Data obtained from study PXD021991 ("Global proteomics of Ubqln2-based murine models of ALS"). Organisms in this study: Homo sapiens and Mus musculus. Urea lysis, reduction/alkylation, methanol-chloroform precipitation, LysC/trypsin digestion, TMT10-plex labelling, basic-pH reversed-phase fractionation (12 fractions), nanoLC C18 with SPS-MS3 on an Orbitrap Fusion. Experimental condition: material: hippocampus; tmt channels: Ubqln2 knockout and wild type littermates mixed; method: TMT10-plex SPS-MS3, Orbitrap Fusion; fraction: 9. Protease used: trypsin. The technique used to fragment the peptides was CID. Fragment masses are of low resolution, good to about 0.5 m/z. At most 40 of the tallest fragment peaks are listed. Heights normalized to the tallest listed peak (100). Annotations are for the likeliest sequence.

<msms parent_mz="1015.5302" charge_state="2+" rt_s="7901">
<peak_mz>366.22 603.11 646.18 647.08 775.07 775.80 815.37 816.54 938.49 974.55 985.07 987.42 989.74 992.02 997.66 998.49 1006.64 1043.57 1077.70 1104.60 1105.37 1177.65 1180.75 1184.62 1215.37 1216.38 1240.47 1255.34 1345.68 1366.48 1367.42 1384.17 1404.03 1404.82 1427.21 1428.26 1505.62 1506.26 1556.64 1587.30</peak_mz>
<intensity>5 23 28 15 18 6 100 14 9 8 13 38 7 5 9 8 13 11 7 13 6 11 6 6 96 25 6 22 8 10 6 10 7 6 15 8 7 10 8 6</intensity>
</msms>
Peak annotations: 603.11: y3, 815.37: y5, 1043.57: y7, 1255.34: y9, 1556.64: y12, 646.18: b4, 775.07: b5, 987.42: b7, 1215.37: b9, 1427.21: b11, 1366.48: y10-18, 1006.64: precursor-18^2, 647.08: b4+i, 816.54: y5+i, 1216.38: b9+i, 1367.42: y10-18+i, 1428.26: b11+i
Candidate peptides:
  [TMT6plex]-LMGDEPDLDPDINK[TMT6plex] (fairly high)
PTMs: a TMT 6/10/11-plex tag on the N-terminus and a TMT 6/10/11-plex tag on K14
Elemental formula: C82[13C]8H146N18[15N]2O30S
Matched intensity: 72%
Bonds covered: 6 of 13
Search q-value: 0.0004
Observed mass: 2029.046 Da
Residues the ladder does not order: L1-M2, G3-D4, P6-D7, L8-D9, P10-D11, I12-K14